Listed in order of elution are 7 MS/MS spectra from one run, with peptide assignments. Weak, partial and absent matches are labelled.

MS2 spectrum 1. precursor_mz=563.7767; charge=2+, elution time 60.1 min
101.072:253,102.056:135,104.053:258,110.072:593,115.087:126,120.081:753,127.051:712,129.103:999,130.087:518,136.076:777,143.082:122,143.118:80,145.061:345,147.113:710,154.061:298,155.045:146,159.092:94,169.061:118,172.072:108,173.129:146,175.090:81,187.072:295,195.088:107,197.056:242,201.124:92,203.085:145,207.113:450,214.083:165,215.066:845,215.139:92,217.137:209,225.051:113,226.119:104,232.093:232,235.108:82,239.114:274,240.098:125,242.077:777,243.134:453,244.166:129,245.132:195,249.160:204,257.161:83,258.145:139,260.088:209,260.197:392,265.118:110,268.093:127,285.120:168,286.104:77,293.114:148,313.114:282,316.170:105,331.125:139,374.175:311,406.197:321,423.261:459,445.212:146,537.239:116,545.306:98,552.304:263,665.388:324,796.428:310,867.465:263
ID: [Carbamidomethyl]-DSAMLEYLK
Certainty: weak, 55%
Other candidates: D[Carbamidomethyl]SAMLEYLK (very weak, 15%)
The doubt is over which residue is modified.
Ions assigned (first sequence):
101.072:253 [unknown],102.056:135 [imm(E)],104.053:258 [imm(M)],110.072:593 [unknown],115.087:126 [unknown],120.081:753 [unknown],127.051:712 [unknown],129.103:999 [y1-H2O+],130.087:518 [y1-NH3+],136.076:777 [imm(Y)],143.082:122 [unknown],143.118:80 [unknown],145.061:345 [a1+],147.113:710 [y1+],154.061:298 [unknown],155.045:146 [unknown],159.092:94 [unknown],169.061:118 [unknown],172.072:108 [unknown],173.129:146 [unknown],175.090:81 [unknown],187.072:295 [unknown],195.088:107 [unknown],197.056:242 [unknown],201.124:92 [unknown],203.085:145 [unknown],207.113:450 [unknown],214.083:165 [unknown],215.066:845 [unknown],215.139:92 [unknown],217.137:209 [unknown],225.051:113 [unknown],226.119:104 [unknown],232.093:232 [a2+],235.108:82 [unknown],239.114:274 [unknown],240.098:125 [unknown],242.077:777 [b2-H2O+],243.134:453 [unknown],244.166:129 [unknown],245.132:195 [unknown],249.160:204 [unknown],257.161:83 [unknown],258.145:139 [unknown],260.088:209 [b2+],260.197:392 [y2+],265.118:110 [unknown],268.093:127 [unknown],285.120:168 [unknown],286.104:77 [unknown],293.114:148 [unknown],313.114:282 [b3-H2O+],316.170:105 [int AML],331.125:139 [b3+],374.175:311 [int MLE],406.197:321 [int LEY],423.261:459 [y3+],445.212:146 [int AMLE],537.239:116 [int MLEY],545.306:98 [unknown],552.304:263 [y4+],665.388:324 [y5+],796.428:310 [y6+],867.465:263 [y7+]

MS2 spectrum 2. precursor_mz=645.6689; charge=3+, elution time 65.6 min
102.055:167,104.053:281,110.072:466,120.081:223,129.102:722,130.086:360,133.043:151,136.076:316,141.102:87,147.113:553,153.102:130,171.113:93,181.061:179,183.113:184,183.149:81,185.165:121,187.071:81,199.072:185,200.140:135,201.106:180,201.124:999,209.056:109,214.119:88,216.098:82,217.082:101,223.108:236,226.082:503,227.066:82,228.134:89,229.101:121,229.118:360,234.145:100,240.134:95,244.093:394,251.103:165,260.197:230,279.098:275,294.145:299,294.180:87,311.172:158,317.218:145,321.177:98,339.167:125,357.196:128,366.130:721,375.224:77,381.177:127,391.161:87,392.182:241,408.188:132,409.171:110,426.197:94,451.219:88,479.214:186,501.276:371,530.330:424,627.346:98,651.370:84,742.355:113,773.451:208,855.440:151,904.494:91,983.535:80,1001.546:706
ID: ENLSYDLVPMKN[Deamidated]GGVGIK
Certainty: strong, 90%
Ions assigned:
102.055:167 [a1+],104.053:281 [imm(M)],110.072:466 [unknown],120.081:223 [unknown],129.102:722 [y1-H2O+],130.086:360 [y1-NH3+],133.043:151 [unknown],136.076:316 [imm(Y)],141.102:87 [unknown],147.113:553 [y1+],153.102:130 [unknown],171.113:93 [unknown],181.061:179 [unknown],183.113:184 [unknown],183.149:81 [unknown],185.165:121 [unknown],187.071:81 [unknown],199.072:185 [unknown],200.140:135 [unknown],201.106:180 [unknown],201.124:999 [unknown],209.056:109 [unknown],214.119:88 [int GGV],216.098:82 [a2+],217.082:101 [unknown],223.108:236 [unknown],226.082:503 [b2-H2O+],227.066:82 [b2-NH3+],228.134:89 [unknown],229.101:121 [unknown],229.118:360 [unknown],234.145:100 [unknown],240.134:95 [unknown],244.093:394 [b2+],251.103:165 [unknown],260.197:230 [y2+],279.098:275 [unknown],294.145:299 [unknown],294.180:87 [unknown],311.172:158 [unknown],317.218:145 [y3+],321.177:98 [unknown],339.167:125 [b3-H2O+],357.196:128 [int PMK],366.130:721 [int SYD],375.224:77 [unknown],381.177:127 [unknown],391.161:87 [unknown],392.182:241 [int YDL],408.188:132 [unknown],409.171:110 [unknown],426.197:94 [b4-H2O+],451.219:88 [unknown],479.214:186 [int LSYD],501.276:371 [y10++],530.330:424 [y6+],627.346:98 [unknown],651.370:84 [unknown],742.355:113 [unknown],773.451:208 [y8+],855.440:151 [unknown],904.494:91 [y9+],983.535:80 [unknown],1001.546:706 [y10+]

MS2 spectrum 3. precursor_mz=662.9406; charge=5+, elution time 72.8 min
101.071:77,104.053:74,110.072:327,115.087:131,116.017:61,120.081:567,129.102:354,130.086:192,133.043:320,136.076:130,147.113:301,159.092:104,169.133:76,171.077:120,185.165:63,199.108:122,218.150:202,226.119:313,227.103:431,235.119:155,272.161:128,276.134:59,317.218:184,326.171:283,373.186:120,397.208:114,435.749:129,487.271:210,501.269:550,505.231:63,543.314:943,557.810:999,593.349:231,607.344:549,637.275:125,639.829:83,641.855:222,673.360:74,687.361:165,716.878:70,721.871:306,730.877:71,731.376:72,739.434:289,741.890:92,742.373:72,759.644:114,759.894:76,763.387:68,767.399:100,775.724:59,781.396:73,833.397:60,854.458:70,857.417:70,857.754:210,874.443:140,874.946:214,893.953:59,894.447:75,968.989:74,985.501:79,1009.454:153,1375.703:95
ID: RAISRNTAMLVC[Carbamidomethyl]STPQFPHGVMDPVPEVAK selected as M+2
Certainty: very strong, 98%
Ions assigned:
101.071:77 [imm(Q)],104.053:74 [imm(M)],110.072:327 [imm(H)],115.087:131 [unknown],116.017:61 [unknown],120.081:567 [imm(F)],129.102:354 [y1-H2O+],130.086:192 [y1-NH3+],133.043:320 [imm(C(cam))],136.076:130 [unknown],147.113:301 [y1+],159.092:104 [unknown],169.133:76 [unknown],171.077:120 [unknown],185.165:63 [unknown],199.108:122 [int TP],218.150:202 [y2+],226.119:313 [int PQ],227.103:431 [int PE],235.119:155 [int PH],272.161:128 [y5++],276.134:59 [int QF],317.218:184 [y3+],326.171:283 [int VPE],373.186:120 [int PQF],397.208:114 [int PEVA],435.749:129 [b8++],487.271:210 [unknown],501.269:550 [b9++],505.231:63 [unknown],543.314:943 [y5+],557.810:999 [b10++],593.349:231 [unknown],607.344:549 [b11++],637.275:125 [int PHGVMD],639.829:83 [y12++],641.855:222 [unknown],673.360:74 [unknown],687.361:165 [b12++],716.878:70 [unknown],721.871:306 [b13-H2O++],730.877:71 [b13++],731.376:72 [b13++ iso1],739.434:289 [y7+],741.890:92 [unknown],742.373:72 [b20+++],759.644:114 [unknown],759.894:76 [unknown],763.387:68 [unknown],767.399:100 [unknown],775.724:59 [unknown],781.396:73 [b14++],833.397:60 [unknown],854.458:70 [y8+],857.417:70 [b23+++],857.754:210 [b23+++ iso1],874.443:140 [y16++],874.946:214 [y16++ iso1],893.953:59 [b16++],894.447:75 [b16++ iso1],968.989:74 [unknown],985.501:79 [y9+],1009.454:153 [unknown],1375.703:95 [y13+]

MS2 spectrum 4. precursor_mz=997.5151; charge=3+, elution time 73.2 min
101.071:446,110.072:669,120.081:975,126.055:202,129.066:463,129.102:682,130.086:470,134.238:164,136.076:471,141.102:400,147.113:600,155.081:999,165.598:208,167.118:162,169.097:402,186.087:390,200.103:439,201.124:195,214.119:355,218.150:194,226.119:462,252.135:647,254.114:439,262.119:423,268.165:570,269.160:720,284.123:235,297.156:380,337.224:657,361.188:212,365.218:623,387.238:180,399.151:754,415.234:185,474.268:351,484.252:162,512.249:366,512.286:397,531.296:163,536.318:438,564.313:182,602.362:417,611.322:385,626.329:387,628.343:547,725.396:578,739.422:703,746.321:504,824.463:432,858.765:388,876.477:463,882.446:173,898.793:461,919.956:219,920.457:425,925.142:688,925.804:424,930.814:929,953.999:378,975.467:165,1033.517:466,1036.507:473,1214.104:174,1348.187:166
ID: AGAPPGLFNVVQGGAATGQFLC[Carbamidomethyl]HHREVAK selected as M+1
Certainty: moderate, 75%
Other candidates: AGAPPGLFN[Deamidated]VVQGGAATGQFLC[Carbamidomethyl]HHREVAK (very weak, 10%)
Deamidation and a 13C precursor both add about 1 Da.
Ions assigned (first sequence):
101.071:446 [a2+],110.072:669 [imm(H)],120.081:975 [imm(F)],126.055:202 [unknown],129.066:463 [b2+],129.102:682 [y1-H2O+],130.086:470 [y1-NH3+],134.238:164 [unknown],136.076:471 [unknown],141.102:400 [unknown],147.113:600 [y1+],155.081:999 [unknown],165.598:208 [unknown],167.118:162 [unknown],169.097:402 [unknown],186.087:390 [int GGA],200.103:439 [b3+],201.124:195 [y2-NH3+],214.119:355 [unknown],218.150:194 [y2+],226.119:462 [int GAP],252.135:647 [int PPG],254.114:439 [unknown],262.119:423 [unknown],268.165:570 [int PGL],269.160:720 [a4+],284.123:235 [unknown],297.156:380 [b4+],337.224:657 [unknown],361.188:212 [int FNV],365.218:623 [int PPGL],387.238:180 [unknown],399.151:754 [unknown],415.234:185 [int PGLF],474.268:351 [int LFNV],484.252:162 [unknown],512.249:366 [unknown],512.286:397 [int PPGLF],531.296:163 [unknown],536.318:438 [a7+],564.313:182 [b7+],602.362:417 [y5+],611.322:385 [unknown],626.329:387 [int PPGLFN],628.343:547 [int PGLFNV],725.396:578 [unknown],739.422:703 [y6+],746.321:504 [unknown],824.463:432 [unknown],858.765:388 [unknown],876.477:463 [y7+],882.446:173 [y16-H2O++],898.793:461 [unknown],919.956:219 [y17++],920.457:425 [y17++ iso1],925.142:688 [unknown],925.804:424 [unknown],930.814:929 [y26+++],953.999:378 [unknown],975.467:165 [y18-NH3++],1033.517:466 [y19++],1036.507:473 [y8+],1214.104:174 [unknown],1348.187:166 [unknown]

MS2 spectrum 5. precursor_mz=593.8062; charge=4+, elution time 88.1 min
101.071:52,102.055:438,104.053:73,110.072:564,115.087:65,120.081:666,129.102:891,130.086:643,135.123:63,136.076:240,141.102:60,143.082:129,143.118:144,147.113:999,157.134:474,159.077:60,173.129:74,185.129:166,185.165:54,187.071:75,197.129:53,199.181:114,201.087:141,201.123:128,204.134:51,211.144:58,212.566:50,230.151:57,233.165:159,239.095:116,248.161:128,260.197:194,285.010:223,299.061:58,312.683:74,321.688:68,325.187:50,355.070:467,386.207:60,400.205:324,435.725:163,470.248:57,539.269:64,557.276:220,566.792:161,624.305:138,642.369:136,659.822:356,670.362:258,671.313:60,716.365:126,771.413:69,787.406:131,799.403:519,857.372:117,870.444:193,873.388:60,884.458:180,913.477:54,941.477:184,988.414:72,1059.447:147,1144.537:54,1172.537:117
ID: [Carbamidomethyl]-GQRASLEAAIADAEQRGEMAIK
Certainty: weak, 55%
Ions assigned:
101.071:52 [imm(Q)],102.055:438 [imm(E)],104.053:73 [imm(M)],110.072:564 [unknown],115.087:65 [unknown],120.081:666 [unknown],129.102:891 [y1-H2O+],130.086:643 [y1-NH3+],135.123:63 [unknown],136.076:240 [unknown],141.102:60 [unknown],143.082:129 [unknown],143.118:144 [unknown],147.113:999 [y1+],157.134:474 [unknown],159.077:60 [unknown],173.129:74 [unknown],185.129:166 [unknown],185.165:54 [unknown],187.071:75 [unknown],197.129:53 [unknown],199.181:114 [unknown],201.087:141 [unknown],201.123:128 [unknown],204.134:51 [unknown],211.144:58 [unknown],212.566:50 [unknown],230.151:57 [unknown],233.165:159 [unknown],239.095:116 [unknown],248.161:128 [unknown],260.197:194 [y2+],285.010:223 [unknown],299.061:58 [unknown],312.683:74 [unknown],321.688:68 [unknown],325.187:50 [unknown],355.070:467 [unknown],386.207:60 [unknown],400.205:324 [b7++],435.725:163 [b8++],470.248:57 [b4+],539.269:64 [b5-H2O+],557.276:220 [b5+],566.792:161 [y10++],624.305:138 [y11++],642.369:136 [a6+],659.822:356 [y12++],670.362:258 [b6+],671.313:60 [unknown],716.365:126 [y13++],771.413:69 [a7+],787.406:131 [y15++],799.403:519 [b7+],857.372:117 [unknown],870.444:193 [b8+],873.388:60 [unknown],884.458:180 [unknown],913.477:54 [unknown],941.477:184 [b9+],988.414:72 [unknown],1059.447:147 [unknown],1144.537:54 [unknown],1172.537:117 [unknown]

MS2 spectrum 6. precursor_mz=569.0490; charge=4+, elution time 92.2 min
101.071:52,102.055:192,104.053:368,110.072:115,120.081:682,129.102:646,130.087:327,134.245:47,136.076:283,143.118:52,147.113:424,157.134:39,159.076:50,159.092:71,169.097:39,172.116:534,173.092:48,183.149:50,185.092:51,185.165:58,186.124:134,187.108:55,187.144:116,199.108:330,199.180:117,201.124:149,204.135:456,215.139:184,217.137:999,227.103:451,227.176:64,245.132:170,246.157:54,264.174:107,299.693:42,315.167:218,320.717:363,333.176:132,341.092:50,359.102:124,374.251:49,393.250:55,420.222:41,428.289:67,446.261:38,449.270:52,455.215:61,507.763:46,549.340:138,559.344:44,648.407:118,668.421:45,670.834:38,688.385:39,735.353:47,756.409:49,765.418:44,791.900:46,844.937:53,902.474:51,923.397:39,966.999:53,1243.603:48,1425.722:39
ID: MLPEIDQNKDRMLEILEGK selected as M+1
Certainty: very strong, 99%
Ions assigned:
101.071:52 [imm(Q)],102.055:192 [imm(E)],104.053:368 [imm(M)],110.072:115 [unknown],120.081:682 [unknown],129.102:646 [y1-H2O+],130.087:327 [y1-NH3+],134.245:47 [unknown],136.076:283 [unknown],143.118:52 [unknown],147.113:424 [y1+],157.134:39 [unknown],159.076:50 [unknown],159.092:71 [unknown],169.097:39 [unknown],172.116:534 [unknown],173.092:48 [unknown],183.149:50 [unknown],185.092:51 [unknown],185.165:58 [unknown],186.124:134 [y2-H2O+],187.108:55 [y2-NH3+],187.144:116 [unknown],199.108:330 [unknown],199.180:117 [unknown],201.124:149 [unknown],204.135:456 [y2+],215.139:184 [unknown],217.137:999 [a2+],227.103:451 [unknown],227.176:64 [unknown],245.132:170 [b2+],246.157:54 [unknown],264.174:107 [unknown],299.693:42 [unknown],315.167:218 [y3-H2O+],320.717:363 [unknown],333.176:132 [y3+],341.092:50 [unknown],359.102:124 [unknown],374.251:49 [unknown],393.250:55 [unknown],420.222:41 [unknown],428.289:67 [unknown],446.261:38 [y4+],449.270:52 [unknown],455.215:61 [int PEID],507.763:46 [y17++++],549.340:138 [unknown],559.344:44 [y5+],648.407:118 [unknown],668.421:45 [unknown],670.834:38 [b11++],688.385:39 [y6+],735.353:47 [unknown],756.409:49 [unknown],765.418:44 [unknown],791.900:46 [unknown],844.937:53 [y14++],902.474:51 [unknown],923.397:39 [unknown],966.999:53 [unknown],1243.603:48 [unknown],1425.722:39 [unknown]

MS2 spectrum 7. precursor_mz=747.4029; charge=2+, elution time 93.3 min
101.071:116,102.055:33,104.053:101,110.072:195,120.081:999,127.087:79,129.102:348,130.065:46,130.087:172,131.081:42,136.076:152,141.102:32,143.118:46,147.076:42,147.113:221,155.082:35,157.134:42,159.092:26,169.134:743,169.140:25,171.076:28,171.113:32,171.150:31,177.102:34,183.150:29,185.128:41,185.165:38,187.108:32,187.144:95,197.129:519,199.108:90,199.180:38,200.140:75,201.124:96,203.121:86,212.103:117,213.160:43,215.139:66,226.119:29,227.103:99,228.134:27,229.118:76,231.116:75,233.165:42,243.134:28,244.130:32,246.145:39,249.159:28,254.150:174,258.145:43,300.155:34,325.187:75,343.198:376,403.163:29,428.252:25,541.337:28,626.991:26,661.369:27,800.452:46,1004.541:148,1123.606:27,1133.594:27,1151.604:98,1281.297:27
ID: KLDALTTGFGFPVGA
Certainty: very strong, 98%
Ions assigned:
101.071:116 [unknown],102.055:33 [unknown],104.053:101 [unknown],110.072:195 [unknown],120.081:999 [imm(F)],127.087:79 [unknown],129.102:348 [unknown],130.065:46 [unknown],130.087:172 [unknown],131.081:42 [unknown],136.076:152 [unknown],141.102:32 [unknown],143.118:46 [unknown],147.076:42 [y2+],147.113:221 [unknown],155.082:35 [unknown],157.134:42 [unknown],159.092:26 [unknown],169.134:743 [unknown],169.140:25 [unknown],171.076:28 [unknown],171.113:32 [unknown],171.150:31 [unknown],177.102:34 [unknown],183.150:29 [unknown],185.128:41 [unknown],185.165:38 [unknown],187.108:32 [unknown],187.144:95 [unknown],197.129:519 [unknown],199.108:90 [unknown],199.180:38 [unknown],200.140:75 [unknown],201.124:96 [unknown],203.121:86 [unknown],212.103:117 [unknown],213.160:43 [unknown],215.139:66 [unknown],226.119:29 [unknown],227.103:99 [unknown],228.134:27 [y3-H2O+],229.118:76 [unknown],231.116:75 [unknown],233.165:42 [unknown],243.134:28 [unknown],244.130:32 [unknown],246.145:39 [y3+],249.159:28 [unknown],254.150:174 [int PVG],258.145:43 [unknown],300.155:34 [int LDA],325.187:75 [y4-H2O+],343.198:376 [y4+],403.163:29 [unknown],428.252:25 [b4+],541.337:28 [b5+],626.991:26 [unknown],661.369:27 [unknown],800.452:46 [b8+],1004.541:148 [b10+],1123.606:27 [unknown],1133.594:27 [b11-H2O+],1151.604:98 [b11+],1281.297:27 [unknown]

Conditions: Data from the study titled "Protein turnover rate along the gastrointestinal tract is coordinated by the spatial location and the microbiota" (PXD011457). Species: Mus musculus. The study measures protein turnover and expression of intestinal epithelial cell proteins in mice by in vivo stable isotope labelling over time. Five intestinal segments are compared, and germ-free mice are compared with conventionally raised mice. Sample conditions: fraction: SAX fraction pH 3. For digestion, trypsin was used. Tandem mass spectra were obtained by HCD.